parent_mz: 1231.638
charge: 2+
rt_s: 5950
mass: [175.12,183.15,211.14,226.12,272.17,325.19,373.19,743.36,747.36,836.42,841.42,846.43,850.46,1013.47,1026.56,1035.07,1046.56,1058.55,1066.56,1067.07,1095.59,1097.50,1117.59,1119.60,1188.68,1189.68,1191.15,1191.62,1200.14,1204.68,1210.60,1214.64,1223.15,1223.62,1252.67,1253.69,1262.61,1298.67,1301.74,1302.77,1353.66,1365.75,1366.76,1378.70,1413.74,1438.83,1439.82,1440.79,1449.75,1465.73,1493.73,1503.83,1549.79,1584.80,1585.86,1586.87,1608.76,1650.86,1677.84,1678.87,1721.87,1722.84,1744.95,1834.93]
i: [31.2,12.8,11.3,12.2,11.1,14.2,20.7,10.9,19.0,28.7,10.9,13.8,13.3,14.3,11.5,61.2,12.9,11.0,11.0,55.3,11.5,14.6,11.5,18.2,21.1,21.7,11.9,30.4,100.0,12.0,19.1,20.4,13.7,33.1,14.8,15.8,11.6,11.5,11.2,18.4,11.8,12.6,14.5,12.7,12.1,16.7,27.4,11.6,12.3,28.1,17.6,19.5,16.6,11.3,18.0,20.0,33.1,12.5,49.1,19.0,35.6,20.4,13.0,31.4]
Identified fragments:
y1 175.12
y12-CH4SO isotope 1439.82
y10-CH4SO isotope 1189.68
y10-CH4SO 1188.68
b12 1210.60
y12-CH4SO 1438.83
y10 1252.67
b11 1097.50
y11 isotope 1366.76
y11 1365.75
y18 2+ 1066.56
Proposed peptide: GSADPLNSAFHLTYNM[Oxidation]VLNLLR, 0.60

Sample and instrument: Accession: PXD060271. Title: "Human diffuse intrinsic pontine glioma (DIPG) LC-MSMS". Sample from Homo sapiens. Proteins were proteolysed with trypsin. The mass spectrometer used was Q Exactive HF, with HCD as the fragmentation method.